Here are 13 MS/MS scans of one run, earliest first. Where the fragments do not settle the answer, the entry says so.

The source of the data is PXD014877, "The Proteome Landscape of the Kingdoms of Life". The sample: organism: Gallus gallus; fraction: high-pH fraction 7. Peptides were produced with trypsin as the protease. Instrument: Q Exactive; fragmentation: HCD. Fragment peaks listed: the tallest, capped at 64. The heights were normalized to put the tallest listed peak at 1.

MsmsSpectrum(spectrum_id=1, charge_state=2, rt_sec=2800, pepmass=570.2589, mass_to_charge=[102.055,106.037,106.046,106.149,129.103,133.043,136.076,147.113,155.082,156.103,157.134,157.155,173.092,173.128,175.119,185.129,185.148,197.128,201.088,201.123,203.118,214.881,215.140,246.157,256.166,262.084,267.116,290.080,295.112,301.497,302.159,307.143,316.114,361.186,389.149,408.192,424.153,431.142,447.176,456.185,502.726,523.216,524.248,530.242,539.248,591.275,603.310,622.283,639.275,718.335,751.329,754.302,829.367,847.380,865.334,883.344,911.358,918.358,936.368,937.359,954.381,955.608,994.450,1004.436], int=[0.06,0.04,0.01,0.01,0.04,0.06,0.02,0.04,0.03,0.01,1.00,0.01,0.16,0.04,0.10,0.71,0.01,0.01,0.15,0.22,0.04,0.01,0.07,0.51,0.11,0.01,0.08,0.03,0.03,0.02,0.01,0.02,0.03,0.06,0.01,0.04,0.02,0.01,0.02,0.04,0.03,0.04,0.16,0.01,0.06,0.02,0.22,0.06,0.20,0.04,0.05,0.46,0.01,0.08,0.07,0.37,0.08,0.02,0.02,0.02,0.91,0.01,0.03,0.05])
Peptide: ALAEDDYDAR isolated at M+1
Confidence: good
Cleavages seen: 8 of 9
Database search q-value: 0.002
Measured neutral mass: 1138.503 Da (M+1 peak)
Fragment matches: 175.119 (y1), 246.157 (y2), 361.186 (y3), 524.248 (y4), 639.275 (y5), 754.302 (y6), 883.344 (y7), 954.381 (y8), 185.129 (b2), 256.166 (b3), 865.334 (y7-18), 936.368 (y8-18), 937.359 (y8-17), 157.134 (a2), 173.092 (internal-AE-28), 201.088 (internal-AE), 316.114 (internal-AED), 431.142 (internal-AEDD), 102.055 (immonium E), 136.076 (immonium Y)

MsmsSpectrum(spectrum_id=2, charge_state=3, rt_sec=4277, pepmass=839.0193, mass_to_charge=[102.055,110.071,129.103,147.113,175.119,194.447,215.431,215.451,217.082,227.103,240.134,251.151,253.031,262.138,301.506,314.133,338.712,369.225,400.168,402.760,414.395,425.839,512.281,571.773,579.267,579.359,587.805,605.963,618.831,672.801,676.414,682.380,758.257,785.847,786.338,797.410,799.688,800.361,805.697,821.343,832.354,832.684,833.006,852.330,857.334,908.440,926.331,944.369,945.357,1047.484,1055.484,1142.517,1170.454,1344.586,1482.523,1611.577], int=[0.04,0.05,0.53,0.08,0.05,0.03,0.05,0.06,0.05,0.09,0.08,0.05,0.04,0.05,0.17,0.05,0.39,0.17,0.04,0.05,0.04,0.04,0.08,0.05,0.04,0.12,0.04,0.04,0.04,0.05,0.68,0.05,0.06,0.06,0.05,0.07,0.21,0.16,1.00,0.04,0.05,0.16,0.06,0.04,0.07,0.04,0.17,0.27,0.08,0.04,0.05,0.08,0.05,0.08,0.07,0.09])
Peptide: DDSTHDSVSPESDSEEDGIHIDK isolated at M+1
Confidence: firm
Cleavages seen: 12 of 22
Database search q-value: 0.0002
Taxon: Gallus gallus
Measured neutral mass: 2514.036 Da (M+1 peak)
Fragment matches: 147.113 (y1), 262.138 (y2), 512.281 (y4), 682.380 (y6), 797.410 (y7), 1055.484 (y9), 1142.517 (y10), 571.773 (y10^2+), 1344.586 (y12), 672.801 (y12^2+), 785.847 (y14^2+), 758.257 (b7), 857.334 (b8), 944.369 (b9), 1170.454 (b11), 945.357 (b18^2+), 129.103 (y1-18), 908.440 (y8-18), 926.331 (b9-18), 832.684 (precursor-18^3+), 833.006 (precursor-17^3+), 314.133 (internal-SPE), 102.055 (immonium E), 110.071 (immonium H)

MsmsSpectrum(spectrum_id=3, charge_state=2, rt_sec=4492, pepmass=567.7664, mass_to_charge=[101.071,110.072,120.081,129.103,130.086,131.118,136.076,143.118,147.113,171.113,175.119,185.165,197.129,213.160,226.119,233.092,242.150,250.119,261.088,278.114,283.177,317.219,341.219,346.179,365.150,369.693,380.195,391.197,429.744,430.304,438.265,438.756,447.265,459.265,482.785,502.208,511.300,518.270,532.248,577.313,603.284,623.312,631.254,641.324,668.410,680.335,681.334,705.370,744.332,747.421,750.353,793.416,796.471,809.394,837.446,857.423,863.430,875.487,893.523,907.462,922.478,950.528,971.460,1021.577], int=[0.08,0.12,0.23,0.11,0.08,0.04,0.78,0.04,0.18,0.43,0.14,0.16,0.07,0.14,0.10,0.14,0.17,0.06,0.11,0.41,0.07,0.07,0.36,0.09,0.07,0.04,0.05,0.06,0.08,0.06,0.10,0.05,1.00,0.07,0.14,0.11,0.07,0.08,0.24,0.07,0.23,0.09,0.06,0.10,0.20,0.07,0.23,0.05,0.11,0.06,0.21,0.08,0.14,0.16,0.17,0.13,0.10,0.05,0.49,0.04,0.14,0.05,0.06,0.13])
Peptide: YNLLEHM[+15.9949]QA
Confidence: good
Cleavages seen: 6 of 8
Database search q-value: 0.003
Taxon: Gallus gallus
Measured neutral mass: 1133.518 Da
Fragment matches: 365.150 (y3), 502.208 (y4), 631.254 (y5), 744.332 (y6), 857.423 (y7), 971.460 (y8), 278.114 (b2), 391.197 (b3), 680.335 (y6-64), 907.462 (y8-64), 261.088 (b2-17), 250.119 (a2), 341.219 (internal-NLL), 380.195 (internal-LEH), 101.071 (immonium Q), 110.072 (immonium H), 136.076 (immonium Y)

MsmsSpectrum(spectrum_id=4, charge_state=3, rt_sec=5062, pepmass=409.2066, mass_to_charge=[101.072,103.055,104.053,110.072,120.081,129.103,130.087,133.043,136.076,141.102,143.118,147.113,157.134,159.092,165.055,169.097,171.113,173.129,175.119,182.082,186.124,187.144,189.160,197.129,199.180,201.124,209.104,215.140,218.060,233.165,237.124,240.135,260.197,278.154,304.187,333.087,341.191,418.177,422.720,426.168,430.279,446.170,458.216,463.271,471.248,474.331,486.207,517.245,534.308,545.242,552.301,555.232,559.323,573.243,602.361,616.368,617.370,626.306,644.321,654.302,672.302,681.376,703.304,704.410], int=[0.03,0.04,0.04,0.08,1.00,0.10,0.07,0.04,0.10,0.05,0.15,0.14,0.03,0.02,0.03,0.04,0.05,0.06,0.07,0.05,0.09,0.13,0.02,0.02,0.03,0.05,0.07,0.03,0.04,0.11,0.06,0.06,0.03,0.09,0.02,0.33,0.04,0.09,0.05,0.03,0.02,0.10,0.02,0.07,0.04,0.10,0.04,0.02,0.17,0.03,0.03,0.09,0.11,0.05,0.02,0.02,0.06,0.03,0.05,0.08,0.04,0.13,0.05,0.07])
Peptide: C[+57.0215]GDLVFAK[+57.0215]MK
Confidence: fair
Measured neutral mass: 1224.598 Da
Fragment matches: 147.113 (y1), 278.154 (y2), 463.271 (y3), 534.308 (y4), 681.376 (y5), 341.191 (y5^2+), 218.060 (b2), 333.087 (b3), 446.170 (b4), 545.242 (b5), 129.103 (y1-18), 130.087 (y1-17), 133.043 (a1), 418.177 (a4), 517.245 (a5), 104.053 (immonium M), 120.081 (immonium F)

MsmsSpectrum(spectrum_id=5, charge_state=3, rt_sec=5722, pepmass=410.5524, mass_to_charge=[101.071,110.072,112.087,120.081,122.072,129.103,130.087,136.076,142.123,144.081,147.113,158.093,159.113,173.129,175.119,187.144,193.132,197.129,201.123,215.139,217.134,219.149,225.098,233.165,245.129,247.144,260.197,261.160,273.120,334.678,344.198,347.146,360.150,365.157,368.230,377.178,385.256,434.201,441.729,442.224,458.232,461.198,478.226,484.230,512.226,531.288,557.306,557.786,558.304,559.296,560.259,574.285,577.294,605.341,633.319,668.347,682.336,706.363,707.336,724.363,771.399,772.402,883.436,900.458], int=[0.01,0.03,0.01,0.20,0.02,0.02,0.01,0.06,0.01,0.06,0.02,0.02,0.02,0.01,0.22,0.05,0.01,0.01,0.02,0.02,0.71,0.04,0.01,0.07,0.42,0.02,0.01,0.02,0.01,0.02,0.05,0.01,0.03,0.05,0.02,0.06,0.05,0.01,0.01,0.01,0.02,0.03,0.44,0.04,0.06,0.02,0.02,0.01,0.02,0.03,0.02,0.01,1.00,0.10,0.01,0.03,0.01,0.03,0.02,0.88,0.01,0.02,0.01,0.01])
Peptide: no reliable match
Measured neutral mass: 1228.635 Da

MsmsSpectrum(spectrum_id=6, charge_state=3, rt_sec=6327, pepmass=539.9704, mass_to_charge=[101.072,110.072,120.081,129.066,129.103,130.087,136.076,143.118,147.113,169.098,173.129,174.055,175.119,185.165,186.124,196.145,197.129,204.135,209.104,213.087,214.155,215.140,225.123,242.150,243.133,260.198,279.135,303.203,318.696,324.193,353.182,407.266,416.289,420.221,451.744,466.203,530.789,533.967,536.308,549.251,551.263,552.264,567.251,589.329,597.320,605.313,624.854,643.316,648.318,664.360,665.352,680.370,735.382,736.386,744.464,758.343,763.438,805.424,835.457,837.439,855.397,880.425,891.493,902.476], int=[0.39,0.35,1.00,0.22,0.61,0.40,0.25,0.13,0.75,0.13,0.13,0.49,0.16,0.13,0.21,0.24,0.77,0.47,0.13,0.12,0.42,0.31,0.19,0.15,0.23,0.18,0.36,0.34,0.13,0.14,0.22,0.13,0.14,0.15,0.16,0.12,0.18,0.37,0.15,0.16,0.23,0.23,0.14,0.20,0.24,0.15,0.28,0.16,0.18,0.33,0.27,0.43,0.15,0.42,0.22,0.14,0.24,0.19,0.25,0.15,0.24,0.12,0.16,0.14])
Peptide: QIQATK[+57.0215]QVQEFLK
Confidence: fair
Measured neutral mass: 1616.889 Da
Fragment matches: 147.113 (y1), 260.198 (y2), 407.266 (y3), 204.135 (y3^2+), 536.308 (y4), 664.360 (y5), 763.438 (y6), 891.493 (y7), 589.329 (y9^2+), 624.854 (y10^2+), 242.150 (b2), 129.103 (y1-18), 130.087 (y1-17), 680.370 (y11-17^2+), 225.123 (b2-17), 353.182 (b3-17), 597.320 (b10-18^2+), 101.072 (a1), 214.155 (a2), 533.967 (precursor-18^3+), 120.081 (immonium F)

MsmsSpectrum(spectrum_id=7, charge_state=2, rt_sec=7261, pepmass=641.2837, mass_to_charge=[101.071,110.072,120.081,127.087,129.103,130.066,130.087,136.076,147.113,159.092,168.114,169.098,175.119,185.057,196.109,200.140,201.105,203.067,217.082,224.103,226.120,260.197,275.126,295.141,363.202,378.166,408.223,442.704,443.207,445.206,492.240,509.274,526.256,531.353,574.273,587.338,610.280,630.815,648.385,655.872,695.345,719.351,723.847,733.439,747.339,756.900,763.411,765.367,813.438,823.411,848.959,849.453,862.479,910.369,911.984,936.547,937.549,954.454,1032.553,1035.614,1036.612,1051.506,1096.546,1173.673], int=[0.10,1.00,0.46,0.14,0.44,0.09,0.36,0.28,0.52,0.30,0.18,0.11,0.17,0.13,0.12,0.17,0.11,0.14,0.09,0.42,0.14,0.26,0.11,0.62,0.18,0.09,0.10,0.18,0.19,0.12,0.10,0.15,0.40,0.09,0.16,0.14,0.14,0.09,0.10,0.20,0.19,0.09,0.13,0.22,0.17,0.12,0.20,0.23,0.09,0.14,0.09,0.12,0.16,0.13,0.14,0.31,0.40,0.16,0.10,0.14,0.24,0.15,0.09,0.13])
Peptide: DDPMQFHYTK
Confidence: firm
Cleavages seen: 4 of 9
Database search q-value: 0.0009
Measured neutral mass: 1280.553 Da
Fragment matches: 147.113 (y1), 823.411 (y6), 954.454 (y7), 1051.506 (y8), 526.256 (y8^2+), 129.103 (y1-18), 130.087 (y1-17), 203.067 (a2), 101.071 (immonium Q), 110.072 (immonium H), 120.081 (immonium F), 136.076 (immonium Y)

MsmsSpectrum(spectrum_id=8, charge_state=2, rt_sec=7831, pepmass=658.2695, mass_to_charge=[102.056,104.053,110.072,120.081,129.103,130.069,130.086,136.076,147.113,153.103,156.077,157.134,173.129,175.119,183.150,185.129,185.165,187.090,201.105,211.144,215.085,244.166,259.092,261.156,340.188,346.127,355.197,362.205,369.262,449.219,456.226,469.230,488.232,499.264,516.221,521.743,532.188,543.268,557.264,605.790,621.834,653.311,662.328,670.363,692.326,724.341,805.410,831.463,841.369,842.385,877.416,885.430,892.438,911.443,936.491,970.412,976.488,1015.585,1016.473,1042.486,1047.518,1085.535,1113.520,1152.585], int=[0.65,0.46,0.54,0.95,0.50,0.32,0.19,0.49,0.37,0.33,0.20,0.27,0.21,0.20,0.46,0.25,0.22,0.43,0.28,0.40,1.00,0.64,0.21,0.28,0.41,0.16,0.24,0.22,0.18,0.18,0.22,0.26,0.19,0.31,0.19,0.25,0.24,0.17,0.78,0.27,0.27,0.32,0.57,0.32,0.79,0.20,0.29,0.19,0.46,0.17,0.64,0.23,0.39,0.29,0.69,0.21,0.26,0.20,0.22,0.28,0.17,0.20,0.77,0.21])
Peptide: [+26.0157]-MGMEGMGFGMNK
Confidence: good
Cleavages seen: 8 of 11
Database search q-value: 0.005
Taxon: Gallus gallus
Measured neutral mass: 1314.524 Da
Fragment matches: 147.113 (y1), 261.156 (y2), 449.219 (y4), 653.311 (y6), 841.369 (y8), 970.412 (y9), 215.085 (b2), 346.127 (b3), 532.188 (b5), 129.103 (y1-18), 130.086 (y1-17), 130.069 (a1), 187.090 (a2), 102.056 (immonium E), 104.053 (immonium M), 120.081 (immonium F)

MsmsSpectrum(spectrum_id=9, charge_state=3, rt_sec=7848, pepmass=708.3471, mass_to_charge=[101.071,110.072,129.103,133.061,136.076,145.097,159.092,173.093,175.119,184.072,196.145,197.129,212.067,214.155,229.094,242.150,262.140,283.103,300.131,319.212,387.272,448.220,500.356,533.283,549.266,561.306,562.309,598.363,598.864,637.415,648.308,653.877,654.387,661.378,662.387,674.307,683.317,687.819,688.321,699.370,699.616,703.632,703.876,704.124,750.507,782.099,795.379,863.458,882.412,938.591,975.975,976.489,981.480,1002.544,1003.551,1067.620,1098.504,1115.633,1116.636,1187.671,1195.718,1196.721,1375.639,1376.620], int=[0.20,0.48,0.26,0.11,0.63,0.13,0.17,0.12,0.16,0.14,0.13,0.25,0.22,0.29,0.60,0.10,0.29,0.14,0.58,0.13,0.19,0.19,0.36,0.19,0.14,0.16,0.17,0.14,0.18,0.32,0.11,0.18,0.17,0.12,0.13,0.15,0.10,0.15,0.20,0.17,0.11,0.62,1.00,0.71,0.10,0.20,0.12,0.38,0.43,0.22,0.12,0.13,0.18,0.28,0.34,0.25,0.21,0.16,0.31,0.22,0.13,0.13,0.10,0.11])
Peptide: ATYNNTHIQVVSFDNRPF
Confidence: good
Cleavages seen: 6 of 17
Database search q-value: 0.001
Measured neutral mass: 2122.019 Da
Fragment matches: 533.283 (y4), 648.308 (y5), 795.379 (y6), 882.412 (y7), 981.480 (y8), 975.975 (y16^2+), 173.093 (b2), 145.097 (a2), 101.071 (immonium Q), 110.072 (immonium H), 136.076 (immonium Y)

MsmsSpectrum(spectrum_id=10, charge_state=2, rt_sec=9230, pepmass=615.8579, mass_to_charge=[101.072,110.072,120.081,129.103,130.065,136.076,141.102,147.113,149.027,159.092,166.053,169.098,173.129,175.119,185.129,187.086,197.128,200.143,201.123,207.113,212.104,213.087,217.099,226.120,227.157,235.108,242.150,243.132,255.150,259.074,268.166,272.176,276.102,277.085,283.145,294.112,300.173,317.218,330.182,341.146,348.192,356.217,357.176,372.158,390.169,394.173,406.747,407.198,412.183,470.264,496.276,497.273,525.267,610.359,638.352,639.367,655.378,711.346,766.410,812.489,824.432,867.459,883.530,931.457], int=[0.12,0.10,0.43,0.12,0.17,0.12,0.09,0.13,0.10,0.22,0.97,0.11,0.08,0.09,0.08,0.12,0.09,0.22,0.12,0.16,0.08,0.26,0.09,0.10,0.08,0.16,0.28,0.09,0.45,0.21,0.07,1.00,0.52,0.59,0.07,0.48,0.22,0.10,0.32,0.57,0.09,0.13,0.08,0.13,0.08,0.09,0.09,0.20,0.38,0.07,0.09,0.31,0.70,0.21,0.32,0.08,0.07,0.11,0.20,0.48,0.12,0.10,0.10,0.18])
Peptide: unidentified
Measured neutral mass: 1229.701 Da

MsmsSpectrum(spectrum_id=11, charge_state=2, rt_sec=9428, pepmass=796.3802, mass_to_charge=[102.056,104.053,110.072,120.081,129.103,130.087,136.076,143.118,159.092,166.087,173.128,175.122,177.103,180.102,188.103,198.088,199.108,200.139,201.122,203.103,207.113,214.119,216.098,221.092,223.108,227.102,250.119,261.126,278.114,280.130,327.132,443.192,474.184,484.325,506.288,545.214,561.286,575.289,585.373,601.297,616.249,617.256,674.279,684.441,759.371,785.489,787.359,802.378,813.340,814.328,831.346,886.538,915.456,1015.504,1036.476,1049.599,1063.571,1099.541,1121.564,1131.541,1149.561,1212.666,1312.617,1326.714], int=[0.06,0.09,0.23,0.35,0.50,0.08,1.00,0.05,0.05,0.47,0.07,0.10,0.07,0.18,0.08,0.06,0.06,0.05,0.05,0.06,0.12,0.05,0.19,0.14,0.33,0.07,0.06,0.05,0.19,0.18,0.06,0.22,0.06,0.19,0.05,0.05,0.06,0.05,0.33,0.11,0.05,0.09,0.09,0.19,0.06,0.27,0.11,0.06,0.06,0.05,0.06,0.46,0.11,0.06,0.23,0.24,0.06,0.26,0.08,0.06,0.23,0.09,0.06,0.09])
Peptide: SFKPDFGAEGIYGGF
Confidence: fair
Measured neutral mass: 1590.746 Da
Fragment matches: 166.087 (y1), 223.108 (y2), 280.130 (y3), 443.192 (y4), 575.289 (b5), 1036.476 (b10), 1149.561 (b11), 1312.617 (b12), 1131.541 (b11-18), 207.113 (a2), 1121.564 (a11), 278.114 (internal-YGG), 617.256 (internal-PDFGAE), 102.056 (immonium E), 120.081 (immonium F), 136.076 (immonium Y)

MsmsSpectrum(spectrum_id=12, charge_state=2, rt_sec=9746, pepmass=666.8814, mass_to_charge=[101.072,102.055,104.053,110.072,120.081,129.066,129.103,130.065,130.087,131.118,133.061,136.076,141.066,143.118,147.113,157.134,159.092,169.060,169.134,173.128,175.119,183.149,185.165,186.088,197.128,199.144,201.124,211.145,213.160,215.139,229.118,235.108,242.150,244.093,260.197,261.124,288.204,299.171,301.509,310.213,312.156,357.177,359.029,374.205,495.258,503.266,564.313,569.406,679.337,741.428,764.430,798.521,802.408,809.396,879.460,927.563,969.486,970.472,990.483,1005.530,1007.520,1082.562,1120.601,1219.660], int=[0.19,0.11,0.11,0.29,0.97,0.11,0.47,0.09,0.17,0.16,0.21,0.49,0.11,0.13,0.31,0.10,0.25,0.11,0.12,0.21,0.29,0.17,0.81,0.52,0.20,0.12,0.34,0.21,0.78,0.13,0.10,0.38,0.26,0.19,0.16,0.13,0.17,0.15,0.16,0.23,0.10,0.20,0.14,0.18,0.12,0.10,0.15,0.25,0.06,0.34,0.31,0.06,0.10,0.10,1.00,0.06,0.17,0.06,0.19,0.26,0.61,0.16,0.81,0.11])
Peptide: LVLQDVTFELR
Confidence: firm
Cleavages seen: 8 of 10
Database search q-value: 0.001
Measured neutral mass: 1331.748 Da
Fragment matches: 175.119 (y1), 288.204 (y2), 564.313 (y4), 764.430 (y6), 879.460 (y7), 1007.520 (y8), 1120.601 (y9), 1219.660 (y10), 213.160 (b2), 374.205 (y6-17^2+), 990.483 (y8-17), 495.258 (y8-18^2+), 185.165 (a2), 173.128 (internal-VT-28), 201.124 (internal-VT), 242.150 (internal-LQ), 244.093 (internal-QD), 357.177 (internal-LQD), 101.072 (immonium Q), 102.055 (immonium E), 120.081 (immonium F)

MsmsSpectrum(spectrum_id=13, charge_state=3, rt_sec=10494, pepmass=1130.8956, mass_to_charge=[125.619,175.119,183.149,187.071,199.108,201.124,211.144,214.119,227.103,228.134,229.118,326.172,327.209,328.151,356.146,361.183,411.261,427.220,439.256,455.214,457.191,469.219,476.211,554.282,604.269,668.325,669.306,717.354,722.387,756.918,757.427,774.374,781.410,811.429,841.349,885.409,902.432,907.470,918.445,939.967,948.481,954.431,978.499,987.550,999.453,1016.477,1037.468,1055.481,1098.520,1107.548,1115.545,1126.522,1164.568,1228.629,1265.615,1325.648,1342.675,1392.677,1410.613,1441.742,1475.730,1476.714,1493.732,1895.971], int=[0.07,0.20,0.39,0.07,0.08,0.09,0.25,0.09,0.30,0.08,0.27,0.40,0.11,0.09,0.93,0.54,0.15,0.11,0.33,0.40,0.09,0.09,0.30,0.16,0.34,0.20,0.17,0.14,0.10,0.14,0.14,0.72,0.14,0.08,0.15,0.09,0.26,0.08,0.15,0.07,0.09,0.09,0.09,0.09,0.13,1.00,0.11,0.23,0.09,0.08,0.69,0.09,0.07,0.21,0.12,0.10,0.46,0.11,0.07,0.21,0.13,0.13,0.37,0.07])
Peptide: VEPIPWGQAEGDLTPEEVVNLVNQGLQDGER isolated at M+2
Confidence: firm
Cleavages seen: 22 of 30
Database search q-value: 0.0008
Taxon: Gallus gallus
Measured neutral mass: 3389.665 Da (M+2 peak)
Fragment matches: 175.119 (y1), 361.183 (y3), 476.211 (y4), 604.269 (y5), 717.354 (y6), 774.374 (y7), 902.432 (y8), 1016.477 (y9), 1115.545 (y10), 1228.629 (y11), 1342.675 (y12), 1441.742 (y13), 948.481 (y17^2+), 229.118 (b2), 326.172 (b3), 439.256 (b4), 722.387 (b6), 907.470 (b8), 978.499 (b9), 1107.548 (b10), 1164.568 (b11), 1392.677 (b13), 1493.732 (b14), 885.409 (y8-17), 999.453 (y9-17), 1098.520 (y10-17), 1325.648 (y12-17), 939.967 (y17-17^2+), 1476.714 (b14-17), 201.124 (a2), 411.261 (a4), 183.149 (internal-PI-28), 187.071 (internal-EG), 199.108 (internal-TP), 211.144 (internal-PI), 214.119 (internal-VN), 227.103 (internal-EP), 228.134 (internal-NL), 328.151 (internal-TPE), 356.146 (internal-PEE), 427.220 (internal-DLTP), 455.214 (internal-PEEV), 457.191 (internal-TPEE), 469.219 (internal-PWGQ), 554.282 (internal-PEEVV), 668.325 (internal-PEEVVN)